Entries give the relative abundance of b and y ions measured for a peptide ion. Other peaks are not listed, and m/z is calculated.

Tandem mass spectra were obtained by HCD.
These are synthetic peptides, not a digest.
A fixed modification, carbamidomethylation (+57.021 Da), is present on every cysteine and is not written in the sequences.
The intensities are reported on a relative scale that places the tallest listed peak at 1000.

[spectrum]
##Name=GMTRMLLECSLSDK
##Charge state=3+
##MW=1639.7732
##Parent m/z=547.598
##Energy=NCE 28
147.113 ... 161 y1
189.069 ... 84 b2
262.140 ... 79 y2
289.133 ... 18 b5^2
290.117 ... 20 b3
345.675 ... 165 b6^2
349.172 ... 328 y3
355.163 ... 180 y6^2
402.217 ... 98 b7^2
419.684 ... 53 y7^2
446.218 ... 133 b4
462.256 ... 156 y4
466.738 ... 89 b8^2
476.226 ... 64 y8^2
546.754 ... 29 b9^2
549.288 ... 571 y5
577.258 ... 161 b5
676.339 ... 122 y11^2
690.343 ... 772 b6
709.319 ... 1000 y6
726.863 ... 990 y12^2
792.383 ... 34 y13^2
803.427 ... 456 b7
838.361 ... 793 y7
932.469 ... 262 b8
951.445 ... 264 y8
1179.532 ... 22 b10

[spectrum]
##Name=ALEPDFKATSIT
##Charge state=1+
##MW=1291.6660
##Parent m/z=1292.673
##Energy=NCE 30
185.128 ... 248 b2
314.171 ... 217 b3
526.251 ... 126 b5
620.361 ... 445 y6
673.319 ... 534 b6
767.430 ... 289 y7
801.414 ... 283 b7
872.451 ... 1000 b8
973.499 ... 499 b9
979.509 ... 507 y9
1060.531 ... 250 b10
1108.552 ... 72 y10
1173.615 ... 362 b11

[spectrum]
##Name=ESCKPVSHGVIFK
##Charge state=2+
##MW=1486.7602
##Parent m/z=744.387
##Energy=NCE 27
294.181 ... 242 y2
377.113 ... 130 b3
407.265 ... 132 y3
491.724 ... 81 b9^2
541.258 ... 87 b10^2
636.350 ... 102 y11^2
671.335 ... 143 b12^2
679.866 ... 141 y12^2
787.446 ... 96 y7
983.567 ... 1000 y9
1081.510 ... 106 b10
1194.594 ... 119 b11

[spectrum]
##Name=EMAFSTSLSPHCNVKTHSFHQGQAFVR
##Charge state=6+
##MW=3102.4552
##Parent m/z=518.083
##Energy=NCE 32
175.119 ... 551 y1
261.090 ... 174 b2
274.187 ... 271 y2
332.127 ... 311 b3
403.219 ... 58 y7^2
421.256 ... 385 y3
471.749 ... 235 y8^2
479.196 ... 101 b4
492.293 ... 482 y4
545.283 ... 159 y9^2
588.799 ... 354 y10^2
620.352 ... 132 y5
639.316 ... 524 y16^3
643.298 ... 134 b17^3
657.329 ... 270 y11^2
677.373 ... 930 y6
685.003 ... 1000 y17^3
707.852 ... 289 y12^2
717.354 ... 927 y18^3
746.364 ... 603 y19^3
771.900 ... 114 y13^2
805.432 ... 432 y7
813.070 ... 137 y21^3
942.490 ... 155 y8
958.471 ... 164 y16^2
1176.591 ... 73 y10

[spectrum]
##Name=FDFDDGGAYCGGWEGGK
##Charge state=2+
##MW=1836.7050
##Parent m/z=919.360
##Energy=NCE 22
147.113 ... 122 y1
204.134 ... 117 y2
261.156 ... 631 y3
263.103 ... 463 b2
390.198 ... 353 y4
410.171 ... 142 b3
525.198 ... 360 b4
576.278 ... 132 y5
633.299 ... 153 y6
640.225 ... 410 b5
657.264 ... 40 y13^2
690.321 ... 706 y7
697.246 ... 110 b6
754.268 ... 128 b7
788.312 ... 630 y15^2
825.305 ... 389 b8
845.826 ... 69 y16^2
850.351 ... 972 y8
988.368 ... 307 b9
1013.415 ... 1000 y9
1084.452 ... 345 y10
1141.473 ... 371 y11
1148.399 ... 157 b10
1198.495 ... 571 y12
1313.521 ... 380 y13
1428.548 ... 267 y14
1448.521 ... 72 b13
1575.617 ... 67 y15
1577.564 ... 132 b14
1634.585 ... 35 b15
1691.607 ... 28 b16

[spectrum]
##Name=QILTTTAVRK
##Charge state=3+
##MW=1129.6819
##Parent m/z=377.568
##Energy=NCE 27
147.113 ... 115 y1
201.645 ... 19 y3^2
237.163 ... 158 y4^2
242.150 ... 59 b2
287.687 ... 250 y5^2
303.214 ... 127 y2
338.211 ... 424 y6^2
355.234 ... 22 b3
388.735 ... 703 y7^2
402.282 ... 518 y3
445.277 ... 499 y8^2
456.282 ... 40 b4
473.319 ... 1000 y4
557.329 ... 109 b5
574.367 ... 990 y5
675.415 ... 582 y6
776.462 ... 265 y7

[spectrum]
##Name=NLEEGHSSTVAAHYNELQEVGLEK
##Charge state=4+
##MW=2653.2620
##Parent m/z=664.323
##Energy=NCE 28
147.113 ... 220 y1
228.134 ... 345 b2
276.155 ... 90 y2
357.177 ... 79 b3
446.261 ... 251 y4
545.329 ... 144 y5
658.997 ... 353 y18^3
674.372 ... 259 y6
723.691 ... 147 y20^3
765.383 ... 98 y13^2
766.705 ... 329 y21^3
802.430 ... 455 y7
809.719 ... 1000 y22^3
847.414 ... 170 y23^3
870.385 ... 318 b16^2
915.515 ... 140 y8
944.476 ... 124 y17^2
987.992 ... 164 y18^2